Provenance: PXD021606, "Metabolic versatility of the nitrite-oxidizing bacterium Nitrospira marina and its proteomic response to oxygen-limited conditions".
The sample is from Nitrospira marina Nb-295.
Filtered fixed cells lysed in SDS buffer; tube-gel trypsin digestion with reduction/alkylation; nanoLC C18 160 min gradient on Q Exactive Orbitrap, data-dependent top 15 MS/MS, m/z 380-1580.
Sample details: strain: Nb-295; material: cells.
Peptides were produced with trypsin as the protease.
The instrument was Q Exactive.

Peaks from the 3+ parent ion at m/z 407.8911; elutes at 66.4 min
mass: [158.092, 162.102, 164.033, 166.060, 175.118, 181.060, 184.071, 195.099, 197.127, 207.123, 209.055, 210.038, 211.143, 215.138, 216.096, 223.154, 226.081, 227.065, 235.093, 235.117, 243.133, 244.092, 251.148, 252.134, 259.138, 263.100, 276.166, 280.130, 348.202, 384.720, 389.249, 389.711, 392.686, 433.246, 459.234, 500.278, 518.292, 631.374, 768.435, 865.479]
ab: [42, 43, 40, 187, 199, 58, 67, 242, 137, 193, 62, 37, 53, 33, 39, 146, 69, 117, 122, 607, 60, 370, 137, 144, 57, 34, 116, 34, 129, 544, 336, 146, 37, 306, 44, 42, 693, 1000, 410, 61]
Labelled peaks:
175.118 y1
276.166 y2
389.249 y3
518.292 y4
631.374 y5
768.435 y6
384.720 y6++
865.479 y7
433.246 y7++
244.092 b2
158.092 y1-NH3
259.138 y2-NH3
500.278 y4-H2O
226.081 b2-H2O
227.065 b2-NH3
216.096 a2
197.127 int. LT-H2O
207.123 int. PH-CO
211.143 int. LP
215.138 int. LT
223.154 int. HL-CO
235.117 int. PH
243.133 int. LE
251.148 int. HL
348.202 int. LPH
Call: DQLPHLELTR
Probability correct: 0.99
PTMs: none; Theoretical neutral mass: 1220.6513 Da; Precursor error: +0.1 ppm; Bonds covered: 8 of 9; Observed mass: 1220.651 Da